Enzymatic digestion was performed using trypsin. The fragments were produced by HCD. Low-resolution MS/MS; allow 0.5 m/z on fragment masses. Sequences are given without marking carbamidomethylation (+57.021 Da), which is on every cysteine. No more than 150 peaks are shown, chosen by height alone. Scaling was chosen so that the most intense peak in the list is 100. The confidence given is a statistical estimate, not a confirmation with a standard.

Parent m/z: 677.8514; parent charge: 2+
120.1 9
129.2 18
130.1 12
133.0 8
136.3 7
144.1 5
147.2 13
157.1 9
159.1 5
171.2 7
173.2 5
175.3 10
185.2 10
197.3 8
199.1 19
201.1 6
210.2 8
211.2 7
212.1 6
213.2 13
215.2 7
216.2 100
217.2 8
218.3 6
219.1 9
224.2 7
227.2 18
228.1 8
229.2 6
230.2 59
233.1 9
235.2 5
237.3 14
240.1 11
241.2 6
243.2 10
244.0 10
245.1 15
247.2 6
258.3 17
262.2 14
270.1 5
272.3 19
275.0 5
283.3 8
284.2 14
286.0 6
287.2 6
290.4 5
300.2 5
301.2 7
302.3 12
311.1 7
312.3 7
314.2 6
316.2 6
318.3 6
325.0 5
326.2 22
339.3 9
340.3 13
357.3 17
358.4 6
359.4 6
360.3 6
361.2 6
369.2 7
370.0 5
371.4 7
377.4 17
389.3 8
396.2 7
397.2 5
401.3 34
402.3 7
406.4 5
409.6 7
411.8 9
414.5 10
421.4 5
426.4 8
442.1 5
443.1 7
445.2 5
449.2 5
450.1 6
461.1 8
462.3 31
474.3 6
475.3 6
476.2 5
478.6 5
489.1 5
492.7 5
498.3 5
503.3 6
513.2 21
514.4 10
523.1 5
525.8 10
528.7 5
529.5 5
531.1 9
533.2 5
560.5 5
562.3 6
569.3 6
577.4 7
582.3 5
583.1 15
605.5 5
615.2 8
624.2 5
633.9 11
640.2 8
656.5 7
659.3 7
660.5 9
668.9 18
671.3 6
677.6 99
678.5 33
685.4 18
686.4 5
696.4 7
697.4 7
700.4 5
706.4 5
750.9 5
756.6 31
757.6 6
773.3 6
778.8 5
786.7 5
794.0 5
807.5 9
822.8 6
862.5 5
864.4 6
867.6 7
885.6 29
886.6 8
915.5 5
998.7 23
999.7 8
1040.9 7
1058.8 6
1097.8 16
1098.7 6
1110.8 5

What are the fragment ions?
175.3 [y1]; 230.2 [a2]; 240.1 [b2-H2O]; 258.3 [b2]; 272.3 [y2]; 339.3 [b3-H2O]; 340.3 [b3-NH3]; 357.3 [b3]; 358.4 [b3 13C]; 582.3 [b5-NH3]; 668.9 [prec-H2O++]; 685.4 [y6]; 686.4 [y6 13C]; 756.6 [y7]; 757.6 [y7 13C]; 885.6 [y8]; 886.6 [y8 13C]; 998.7 [y9]; 999.7 [y9 13C]; 1097.8 [y10]; 1098.7 [y10 13C]

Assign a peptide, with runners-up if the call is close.
1. QEVLEAGDLQPR, probability 99%

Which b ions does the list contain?
b2 and b3.

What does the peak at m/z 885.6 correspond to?
The ion y8 gives the peak at m/z 885.6; it corresponds to the last 8 residues (EAGDLQPR), charge 1+.

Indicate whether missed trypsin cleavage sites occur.
The peptide contains none.